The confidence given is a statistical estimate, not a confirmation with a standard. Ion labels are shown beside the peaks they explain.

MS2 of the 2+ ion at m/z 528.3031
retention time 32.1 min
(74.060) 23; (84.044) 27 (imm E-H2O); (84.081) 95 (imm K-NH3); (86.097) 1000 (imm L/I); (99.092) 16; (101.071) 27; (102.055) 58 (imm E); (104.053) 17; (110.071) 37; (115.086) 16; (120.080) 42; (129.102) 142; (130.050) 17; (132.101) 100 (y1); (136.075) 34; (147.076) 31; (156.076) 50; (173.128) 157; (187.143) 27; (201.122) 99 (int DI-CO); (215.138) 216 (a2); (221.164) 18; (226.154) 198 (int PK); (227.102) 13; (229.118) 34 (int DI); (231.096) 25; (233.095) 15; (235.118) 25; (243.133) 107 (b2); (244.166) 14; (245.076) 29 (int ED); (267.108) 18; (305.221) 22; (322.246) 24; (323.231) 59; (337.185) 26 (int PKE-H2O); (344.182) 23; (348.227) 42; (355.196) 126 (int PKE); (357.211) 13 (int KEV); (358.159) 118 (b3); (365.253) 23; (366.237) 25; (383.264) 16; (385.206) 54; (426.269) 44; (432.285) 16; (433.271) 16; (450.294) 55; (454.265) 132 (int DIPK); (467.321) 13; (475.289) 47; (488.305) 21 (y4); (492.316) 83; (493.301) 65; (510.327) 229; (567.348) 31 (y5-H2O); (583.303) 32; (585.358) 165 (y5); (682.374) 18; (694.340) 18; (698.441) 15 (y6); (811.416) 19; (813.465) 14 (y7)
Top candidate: IEDIPKEVL, fairly high, 95%; alternatively LEDLPVGTVI, very low, 5%
Modified residues: none
Monoisotopic mass: 1054.5910 Da
Mass error: +0.6 ppm
Backbone bonds with an ion: 5 of 8
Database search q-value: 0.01
Order not fixed by the main ion series: I1-E2, K6-V8

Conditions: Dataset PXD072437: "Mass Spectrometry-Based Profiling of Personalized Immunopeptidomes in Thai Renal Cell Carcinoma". This one is from Homo sapiens. Tissue pulverised and lysed; HLA class I complexes immunopurified with W6/32 antibody on Protein G; peptides eluted in 10% acetic acid; offline RP-HPLC into 11 pooled fractions; nano LC-MS/MS on Q Exactive, label-free. The samples were not digested with a protease. Acquired on Q Exactive HF.